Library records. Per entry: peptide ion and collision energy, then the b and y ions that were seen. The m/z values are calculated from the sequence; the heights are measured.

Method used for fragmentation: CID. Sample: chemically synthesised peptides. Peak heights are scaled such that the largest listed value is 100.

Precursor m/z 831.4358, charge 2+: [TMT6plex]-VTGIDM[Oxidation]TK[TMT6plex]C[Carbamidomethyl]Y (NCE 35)
715.419;100[b5] 947.453;39[y5] 740.899;32[b9++]
531.744;24[y6++] 329.239;23[b1] 1333.633;20[y9]
600.392;19[b4] 660.883;18[b8++] 862.454;16[b6]
430.286;15[b2] 487.308;13[b3] 699.370;13[y3]
1062.480;13[y6] 1232.585;10[y8] 616.796;4[y8++]
667.320;4[y9++] 963.502;3[b7] 342.112;2[y2]
588.286;2[y7++] 1175.564;2[y7]

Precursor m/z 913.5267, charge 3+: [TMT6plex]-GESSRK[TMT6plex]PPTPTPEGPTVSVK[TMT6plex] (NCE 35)
859.545;100[y6] 1142.662;88[y9] 798.959;86[b11++]
562.376;72[y3] 1340.762;50[y11] 916.567;48[y7]
376.276;46[y1] 699.909;44[b9++] 552.332;36[b6++]
940.518;36[b14++] 1132.618;36[b18++] 1635.916;36[y14]
746.399;30[b5] 1182.152;30[b19++] 818.461;28[y14++]
571.835;24[y9++] 997.090;24[y15++] 1103.657;24[b6]
661.445;22[y4] 1075.141;22[y16++] 1089.102;22[b17++]
475.344;20[y2] 1039.568;18[b16++] 1162.173;16[y18++]
1398.811;16[b9] 762.492;14[y5] 1118.657;14[y17++]
1596.911;14[b11] 416.234;12[b2] 847.486;12[b12++]
1823.006;10[b13] 649.385;8[b8++] 670.885;8[y11++]
1045.609;8[y8] 1226.694;8[y19++] 1243.710;8[y10]
503.266;6[b3] 590.298;6[b4] 600.859;6[b7++]
748.435;6[b10++] 989.044;6[b15++] 1441.810;6[y12]
1538.863;6[y13] 622.358;4[y10++] 721.409;4[y12++]
769.935;4[y13++] 1297.763;4[b8] 287.192;2[b1]
523.308;2[y8++] 1200.710;2[b7]

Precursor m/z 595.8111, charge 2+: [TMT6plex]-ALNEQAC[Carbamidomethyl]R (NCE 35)
657.377;100[b4] 534.245;86[y4] 856.473;71[b6]
785.435;62[b5] 890.415;55[y7] 1016.503;53[b7]
777.331;47[y6] 528.334;38[b3] 301.207;35[b1]
414.291;34[b2] 389.169;30[y6++] 663.288;10[y5]
175.119;9[y1] 406.187;9[y3] 335.150;5[y2]
332.148;2[y5++]

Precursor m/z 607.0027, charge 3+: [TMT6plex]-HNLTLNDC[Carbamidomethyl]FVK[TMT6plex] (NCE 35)
376.276;100[y1] 475.344;98[y2] 672.832;97[b9++]
722.366;59[b10++] 519.282;48[b7++] 622.413;42[y3]
599.298;25[b8++] 782.443;21[y4] 808.488;19[b5]
594.356;14[b3] 695.404;13[b4] 461.769;11[b6++]
506.260;11[y6++] 897.470;10[y5] 348.206;9[b4++]
1037.558;9[b7] 1011.513;8[y6] 391.725;6[y4++]
922.531;6[b6] 562.802;5[y7++] 613.326;5[y8++]
449.239;4[y5++] 367.229;3[b1] 404.748;3[b5++]
481.272;3[b2] 669.868;2[y9++] 297.682;1[b3++]

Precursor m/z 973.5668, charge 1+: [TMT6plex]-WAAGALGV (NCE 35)
799.466;100[b6] 686.382;94[b5] 856.488;44[b7]
615.345;33[b4] 558.324;26[y7] 487.287;24[y6]
416.250;18[y5]

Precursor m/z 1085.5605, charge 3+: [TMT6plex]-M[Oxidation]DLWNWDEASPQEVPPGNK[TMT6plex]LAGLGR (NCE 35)
1308.795;100[y11] 654.901;90[y11++] 881.512;52[y15++]
1025.068;48[y18++] 1057.668;39[y8] 1493.657;32[b10]
1382.224;26[y23++] 704.435;23[y12++] 1206.545;19[b7]
960.547;16[y17++] 1325.682;16[y22++] 1407.863;16[y12]
1211.742;13[y10] 1335.588;13[b8] 1406.625;13[b9]
1946.879;13[b14] 791.396;10[b4] 905.439;10[b5]
1232.643;10[y21++] 1439.738;10[y24++] 473.283;6[y5]
586.367;6[y6] 605.317;6[b3] 606.375;6[y10++]
768.957;6[y13++] 832.986;6[y14++] 943.625;6[y7]
1091.518;6[b6] 1114.689;6[y9] 1175.621;6[y20++]
1512.271;6[b23++] 1540.781;6[b24++] 1762.017;6[y15]
402.246;3[y4] 472.316;3[y7++] 492.233;3[b2]
557.848;3[y9++] 1391.699;3[b20++] 1455.729;3[b22++]
1536.906;3[y13] 1847.811;3[b13] 1849.049;3[y16]

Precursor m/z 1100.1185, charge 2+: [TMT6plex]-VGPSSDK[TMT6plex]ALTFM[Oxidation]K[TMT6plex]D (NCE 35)
772.404;100[b6] 1033.600;44[b13++] 1427.833;41[y8]
936.003;37[y13++] 1070.575;32[y7] 714.420;24[y8++]
329.239;20[b1] 1313.783;17[b9] 781.453;15[b11++]
1200.699;15[b8] 600.853;12[b8++] 999.538;12[y6]
1129.662;12[b7] 491.303;10[y2] 771.934;10[y9++]
785.406;10[y4] 886.454;10[y5] 1414.831;10[b10]
386.260;7[b2] 638.338;7[y3] 657.377;7[b5]
854.971;7[b12++] 1561.899;7[b11] 815.450;5[y10++]
907.492;5[y12++] 1629.892;5[y10] 1813.977;5[y12]
1870.998;5[y13] 483.313;2[b3] 570.345;2[b4]
707.919;2[b10++]

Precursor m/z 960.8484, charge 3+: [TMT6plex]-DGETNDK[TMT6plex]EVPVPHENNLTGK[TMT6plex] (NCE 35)
821.938;100[b11++] 1010.583;89[y14++] 1238.669;84[y9]
723.877;82[b9++] 861.379;69[b6] 674.343;63[b8++]
1240.163;46[y18++] 619.838;45[y9++] 772.404;34[b10++]
875.515;32[y6] 1004.557;32[y7] 1434.790;32[y11]
1268.674;27[y19++] 1446.748;26[b9] 1642.869;24[b11]
717.899;23[y11++] 534.345;21[y3] 767.433;19[y12++]
1003.515;19[b14++] 1347.679;17[b8] 433.297;13[y2]
647.429;12[y4] 761.472;12[y5] 1175.642;11[y17++]
609.822;10[b7++] 938.994;10[b13++] 1117.558;10[b16++]
1141.616;10[y8] 1253.135;9[b19++] 345.197;8[b1]
571.312;8[y8++] 1060.537;8[b15++] 531.261;7[b3]
376.276;6[y1] 746.352;6[b5] 1174.100;6[b17++]
1533.859;6[y12] 669.372;5[y10++] 870.464;5[b12++]
1337.737;5[y10] 831.954;3[y13++] 1125.118;3[y16++]
1218.637;3[b7] 1224.624;3[b18++] 402.219;2[b2]
632.309;2[b4] 1068.097;2[y15++] 1543.800;2[b10]
1662.901;1[y13]

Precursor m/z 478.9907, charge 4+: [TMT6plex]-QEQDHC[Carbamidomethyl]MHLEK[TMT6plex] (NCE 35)
470.215;100[b9+++] 505.318;92[y2] 376.276;71[y1]
395.202;58[y7+++] 648.277;57[b8++] 432.520;47[b8+++]
513.229;36[b10+++] 523.770;32[y6++] 592.299;30[y7++]
514.227;28[b6++] 487.271;27[b2] 649.813;26[y8++]
730.357;25[b4] 618.402;23[y3] 309.705;22[y3++]
579.747;19[b7++] 519.245;17[y10+++] 443.755;16[y5++]
434.212;15[b5++] 433.544;14[y8+++] 378.234;10[y4++]
358.229;9[b1] 615.330;8[b3] 704.819;4[b9++]
1158.487;3[b7] 252.492;2[y4+++] 253.163;2[y2++]
713.842;2[y9++] 755.461;2[y4] 769.340;2[b10++]
1027.446;2[b6] 188.642;1[y1++] 867.416;1[b5]

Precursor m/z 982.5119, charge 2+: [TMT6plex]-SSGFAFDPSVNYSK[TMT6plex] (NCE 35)
941.457;100[b7] 1023.567;97[y7] 679.361;8[b5]
826.430;8[b6] 1138.594;8[y8] 740.414;7[y4]
608.324;6[b4] 1285.663;5[y9] 463.308;4[y2]
1356.700;4[y10] 376.276;3[y1] 626.371;3[y3]
1224.610;3[b10] 461.256;2[b3] 839.482;2[y5]
1338.653;2[b11] 1501.716;2[b12] 1560.790;2[y12]
1647.822;2[y13] 404.234;1[b2] 926.514;1[y6]
1125.541;1[b9] 1503.768;1[y11] 1588.748;1[b13]

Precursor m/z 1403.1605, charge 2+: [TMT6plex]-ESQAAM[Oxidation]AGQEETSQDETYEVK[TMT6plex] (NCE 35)
997.540;100[y6] 716.378;55[b5] 1327.658;55[y9]
645.341;45[b4] 868.498;36[y5] 1112.567;36[y7]
1428.706;36[y10] 1808.781;36[b15] 1871.871;36[y14]
574.303;27[b3] 604.387;27[y3] 767.450;27[y4]
863.413;27[b6] 1248.573;27[b10] 1557.748;27[y11]
1942.908;27[y15] 475.344;18[y2] 934.450;18[b7]
1119.530;18[b9] 1240.626;18[y8] 1377.615;18[b11]
1686.791;18[y12] 1224.058;9[y20++] 1478.663;9[b12]
1693.754;9[b14]

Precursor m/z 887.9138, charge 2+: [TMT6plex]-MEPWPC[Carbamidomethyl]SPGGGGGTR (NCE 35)
1285.574;100[y13] 1002.442;75[y11] 490.253;58[b2]
773.385;38[b4] 745.359;35[y9] 658.327;20[y8]
361.211;16[b1] 870.438;12[b5] 1414.617;11[y14]
1117.501;10[b7] 587.306;8[b3] 333.188;6[y3]
1030.469;6[b6] 1188.521;6[y12] 905.389;4[y10]
1600.709;4[b14] 504.252;3[y6] 390.210;2[y4]
447.231;2[y5] 501.725;2[y11++] 561.274;2[y7]
1271.575;2[b9] 1328.596;2[b10] 1385.618;2[b11]
643.291;1[y13++]